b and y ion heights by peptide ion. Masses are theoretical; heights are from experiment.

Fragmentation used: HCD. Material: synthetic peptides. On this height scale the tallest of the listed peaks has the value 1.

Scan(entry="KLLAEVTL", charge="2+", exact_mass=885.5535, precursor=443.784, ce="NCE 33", mz=[132.102, 233.150, 242.186, 278.179, 332.218, 355.270, 378.237, 426.307, 555.350, 654.419, 755.466], I=[1.00, 1.00, 0.06, 0.01, 0.02, 0.19, 0.05, 0.17, 0.80, 0.78, 0.23], assignment=["y1", "y2", "b2", "b5^2", "y3", "b3", "b7^2", "b4", "b5", "b6", "b7"])

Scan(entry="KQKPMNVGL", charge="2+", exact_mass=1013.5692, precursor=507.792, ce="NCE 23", mz=[132.102, 189.123, 257.161, 385.256, 413.734, 442.245, 630.328, 727.392, 758.423, 826.460, 886.482], I=[0.23, 0.30, 0.16, 0.38, 1.00, 0.48, 0.61, 0.23, 0.42, 0.17, 0.47], assignment=["y1", "y2", "b2", "b3", "b7^2", "b8^2", "y6", "b6", "y7", "b7", "y8"])

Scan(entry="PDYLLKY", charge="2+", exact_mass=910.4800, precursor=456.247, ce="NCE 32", mz=[182.081, 213.087, 310.176, 376.150, 423.260, 489.234, 536.344, 602.318, 699.408, 730.413, 814.435], I=[0.83, 0.62, 0.58, 1.00, 0.16, 0.59, 0.11, 0.14, 0.23, 0.03, 0.33], assignment=["y1", "b2", "y2", "b3", "y3", "b4", "y4", "b5", "y5", "b6", "y6"])

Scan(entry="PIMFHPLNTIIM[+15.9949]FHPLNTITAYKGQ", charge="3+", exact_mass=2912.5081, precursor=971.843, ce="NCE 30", mz=[147.076, 204.098, 211.144, 332.193, 342.185, 489.253, 495.256, 526.273, 566.293, 626.312, 639.357, 667.341, 671.859, 712.875, 854.939, 950.492, 1067.552, 1096.083, 1124.094, 1144.609, 1164.623, 1174.618, 1205.652, 1210.137, 1291.669, 1424.743], I=[0.33, 0.13, 0.50, 0.97, 0.40, 0.33, 0.40, 0.10, 0.23, 1.00, 0.10, 0.30, 0.10, 0.10, 0.20, 0.27, 0.30, 0.10, 0.20, 0.40, 0.17, 0.13, 0.63, 0.27, 0.20, 0.13], assignment=["y1", "y2", "b2", "y3", "b3", "b4", "y4", "b9^2", "y5", "b5", "b11^2", "y6", "y12^2", "b12^2", "b14^2", "b8", "b18^2", "y19^2", "b19^2", "y20^2", "b10", "b20^2", "y11", "b21^2", "b22^2", "b12"])

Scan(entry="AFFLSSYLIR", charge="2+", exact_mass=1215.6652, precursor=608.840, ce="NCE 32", mz=[175.119, 219.113, 288.203, 366.181, 401.287, 479.265, 564.350, 651.382, 738.414, 851.499, 998.567], I=[0.10, 0.47, 0.04, 0.31, 0.08, 0.01, 0.18, 0.32, 1.00, 0.59, 0.59], assignment=["y1", "b2", "y2", "b3", "y3", "b4", "y4", "y5", "y6", "y7", "y8"])

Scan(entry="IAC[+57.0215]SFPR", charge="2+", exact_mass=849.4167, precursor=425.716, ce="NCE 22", mz=[175.119, 185.128, 272.172, 333.655, 345.159, 369.174, 419.240, 432.191, 506.272, 666.303, 737.340], I=[0.02, 0.37, 0.08, 0.48, 0.12, 0.13, 0.09, 0.01, 0.38, 1.00, 0.60], assignment=["y1", "b2", "y2", "y5^2", "b3", "y6^2", "y3", "b4", "y4", "y5", "y6"])

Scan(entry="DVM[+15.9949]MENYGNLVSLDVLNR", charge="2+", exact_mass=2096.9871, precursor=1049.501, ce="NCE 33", mz=[175.119, 215.103, 289.162, 362.138, 402.246, 493.179, 501.314, 616.341, 622.221, 729.425, 736.264, 816.457, 899.327, 915.526, 1028.610, 1142.653, 1183.476, 1199.674, 1362.738, 1476.781, 1605.823], I=[0.20, 0.21, 0.20, 0.71, 0.28, 0.12, 0.49, 0.35, 0.11, 0.17, 0.04, 1.00, 0.11, 0.48, 0.22, 0.14, 0.05, 0.67, 0.18, 0.11, 0.02], assignment=["y1", "b2", "y2", "b3", "y3", "b4", "y4", "y5", "b5", "y6", "b6", "y7", "b7", "y8", "y9", "y10", "b10", "y11", "y12", "y13", "y14"])

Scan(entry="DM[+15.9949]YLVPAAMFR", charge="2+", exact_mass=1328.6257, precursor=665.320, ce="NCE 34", mz=[175.119, 263.070, 322.187, 346.681, 426.133, 453.228, 524.265, 539.217, 595.302, 638.285, 692.355, 791.423, 904.507, 1067.571], I=[0.19, 0.53, 0.02, 0.02, 0.54, 0.02, 0.02, 0.14, 0.02, 0.02, 1.00, 0.32, 0.16, 0.17], assignment=["y1", "b2", "y2", "y6^2", "b3", "y3", "y4", "b4", "y5", "b5", "y6", "y7", "y8", "y9"])

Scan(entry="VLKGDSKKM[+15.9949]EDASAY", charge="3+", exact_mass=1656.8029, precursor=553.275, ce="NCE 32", mz=[182.081, 213.160, 253.118, 340.150, 341.255, 398.276, 513.303, 566.805, 573.261, 624.319, 659.285, 659.837, 703.353, 723.332, 738.872, 779.875], I=[1.00, 0.08, 0.20, 0.01, 0.02, 0.02, 0.07, 0.01, 0.02, 0.06, 0.02, 0.07, 0.18, 0.06, 0.30, 0.02], assignment=["y1", "b2", "y2", "y3", "b3", "b4", "b5", "b10^2", "y10^2", "b11^2", "y12^2", "b12^2", "b13^2", "y13^2", "b14^2", "y14^2"])

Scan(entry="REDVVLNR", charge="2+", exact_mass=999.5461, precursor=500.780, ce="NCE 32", mz=[175.119, 286.151, 289.162, 300.161, 401.178, 402.246, 500.246, 599.315, 600.383, 712.399, 715.410, 826.442, 844.452], I=[0.81, 0.14, 0.09, 0.04, 1.00, 0.11, 0.50, 0.77, 0.87, 0.49, 0.38, 0.57, 0.57], assignment=["y1", "b2", "y2", "b5^2", "b3", "y3", "b4", "b5", "y5", "b6", "y6", "b7", "y7"])

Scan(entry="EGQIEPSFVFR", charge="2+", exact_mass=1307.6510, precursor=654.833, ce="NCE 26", mz=[175.119, 315.130, 322.187, 376.708, 421.256, 428.214, 557.257, 561.801, 568.324, 655.356, 752.409, 881.452, 994.536], I=[0.02, 0.25, 0.04, 0.04, 0.03, 0.07, 0.07, 0.02, 0.02, 0.10, 1.00, 0.43, 0.24], assignment=["y1", "b3", "y2", "y6^2", "y3", "b4", "b5", "y9^2", "y4", "y5", "y6", "y7", "y8"])

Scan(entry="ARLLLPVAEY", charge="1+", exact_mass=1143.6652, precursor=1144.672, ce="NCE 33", mz=[182.081, 228.146, 341.230, 382.161, 454.314, 567.398, 578.282, 691.366, 763.519, 834.556, 963.599, 1073.635], I=[0.04, 0.23, 0.11, 0.13, 0.37, 0.68, 1.00, 0.24, 0.11, 0.13, 0.86, 0.06], assignment=["y1", "b2", "b3", "y3", "b4", "b5", "y5", "y6", "b7", "b8", "b9", "y9"])

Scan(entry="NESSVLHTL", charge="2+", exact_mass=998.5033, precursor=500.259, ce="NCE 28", mz=[132.102, 233.150, 244.093, 331.125, 335.200, 370.208, 434.712, 483.293, 582.361, 669.393, 756.425, 767.368, 885.468], I=[0.05, 0.11, 0.61, 0.08, 0.02, 0.33, 0.02, 0.28, 0.16, 0.30, 1.00, 0.02, 0.07], assignment=["y1", "y2", "b2", "b3", "y6^2", "y3", "b8^2", "y4", "y5", "y6", "y7", "b7", "y8"])